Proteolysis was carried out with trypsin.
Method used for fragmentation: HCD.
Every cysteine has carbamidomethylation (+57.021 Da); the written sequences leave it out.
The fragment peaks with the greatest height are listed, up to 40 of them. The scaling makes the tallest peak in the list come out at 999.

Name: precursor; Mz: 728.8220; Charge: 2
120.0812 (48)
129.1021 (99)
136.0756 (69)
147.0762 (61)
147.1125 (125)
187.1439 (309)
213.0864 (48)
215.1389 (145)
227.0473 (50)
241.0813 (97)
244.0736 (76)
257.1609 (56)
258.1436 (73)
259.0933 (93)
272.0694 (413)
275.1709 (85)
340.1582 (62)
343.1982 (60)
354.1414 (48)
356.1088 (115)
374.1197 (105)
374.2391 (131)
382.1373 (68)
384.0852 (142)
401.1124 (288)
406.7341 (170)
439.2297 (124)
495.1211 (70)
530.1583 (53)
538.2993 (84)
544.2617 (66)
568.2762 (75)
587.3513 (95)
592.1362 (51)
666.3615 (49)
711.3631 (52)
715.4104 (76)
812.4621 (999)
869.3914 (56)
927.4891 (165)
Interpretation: CQ(-17.03)EEDPGANVVQK (0.75); alternatively something unlisted (0.25)
Neutral mass: 1455.629 Da
Annotated peaks: y8 (812.46); b2 (272.07); b3 (401.11); y8^2 (406.73); y9 (927.49); b3-NH3 (384.09); y3 (374.24); y1 (147.11); int PGANV (439.23); int EED-H2O (356.11); int EED (374.12); y1-H2O (129.10); int Q(-17.03)E (241.08); y5 (587.35); int EE (259.09); y2 (275.17); int PGANVV (538.30); a2 (244.07); y7 (715.41); y2-NH3 (258.14); y2-H2O (257.16); b4 (530.16); int DP (213.09)